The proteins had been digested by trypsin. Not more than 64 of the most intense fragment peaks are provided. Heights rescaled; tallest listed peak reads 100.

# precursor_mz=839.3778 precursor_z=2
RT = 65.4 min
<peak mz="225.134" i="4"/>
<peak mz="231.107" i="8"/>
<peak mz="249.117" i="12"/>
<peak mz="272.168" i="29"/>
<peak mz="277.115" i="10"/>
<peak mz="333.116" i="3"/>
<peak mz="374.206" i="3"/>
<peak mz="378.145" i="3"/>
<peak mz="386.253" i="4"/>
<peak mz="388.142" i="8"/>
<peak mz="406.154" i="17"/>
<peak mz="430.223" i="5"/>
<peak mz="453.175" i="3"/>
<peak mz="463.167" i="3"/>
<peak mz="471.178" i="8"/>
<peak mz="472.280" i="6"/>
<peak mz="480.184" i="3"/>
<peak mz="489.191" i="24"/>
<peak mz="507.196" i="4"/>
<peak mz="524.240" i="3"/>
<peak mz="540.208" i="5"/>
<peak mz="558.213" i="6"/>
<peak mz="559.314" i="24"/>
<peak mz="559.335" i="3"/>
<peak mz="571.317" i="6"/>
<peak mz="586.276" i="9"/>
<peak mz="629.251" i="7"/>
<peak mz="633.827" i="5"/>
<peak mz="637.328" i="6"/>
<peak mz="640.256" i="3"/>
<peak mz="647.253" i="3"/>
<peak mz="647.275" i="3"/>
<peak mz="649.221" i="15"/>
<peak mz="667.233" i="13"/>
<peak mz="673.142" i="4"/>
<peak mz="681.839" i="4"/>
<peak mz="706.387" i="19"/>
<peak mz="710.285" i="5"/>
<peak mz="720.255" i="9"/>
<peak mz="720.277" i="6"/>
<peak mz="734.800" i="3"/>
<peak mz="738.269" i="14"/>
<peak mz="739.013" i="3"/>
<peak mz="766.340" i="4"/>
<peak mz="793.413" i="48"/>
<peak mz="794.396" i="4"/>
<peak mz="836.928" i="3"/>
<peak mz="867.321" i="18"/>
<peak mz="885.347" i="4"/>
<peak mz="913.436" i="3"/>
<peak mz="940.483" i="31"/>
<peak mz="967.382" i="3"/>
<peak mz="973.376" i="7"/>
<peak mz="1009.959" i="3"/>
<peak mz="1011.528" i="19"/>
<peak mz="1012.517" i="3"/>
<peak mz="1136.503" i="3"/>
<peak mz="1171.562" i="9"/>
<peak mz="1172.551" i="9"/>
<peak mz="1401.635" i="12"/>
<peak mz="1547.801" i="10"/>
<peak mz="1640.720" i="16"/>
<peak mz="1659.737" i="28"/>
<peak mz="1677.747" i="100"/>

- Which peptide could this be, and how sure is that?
  1. EFETC(cam)AFSFSSLPR	0.99

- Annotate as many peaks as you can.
  249.12: a2
272.17: y2
277.12: b2
388.14: b3-H2O
406.15: b3
472.28: y4
480.18: internal TC(cam)AF
489.19: b4-H2O
507.20: b4
559.31: y5
586.28: y10++
649.22: b5-H2O
667.23: b5
706.39: y6
720.26: b6-H2O
738.27: b6
766.34: y13-NH3++
793.41: y7
867.32: b7-H2O
885.35: b7
940.48: y8
1011.53: y9
1171.56: y10
1401.64: y12
1677.75: precursor

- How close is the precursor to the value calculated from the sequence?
  m/z (calc) = 839.3825; error = -5.6 ppm.

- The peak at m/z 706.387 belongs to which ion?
  m/z 706.387: y6, the last 6 residues (FSSLPR), charge 1+.

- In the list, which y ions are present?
  y2, y4, y5, y6, y7, y8, y9, y10 and y12.

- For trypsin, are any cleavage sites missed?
  Zero missed sites.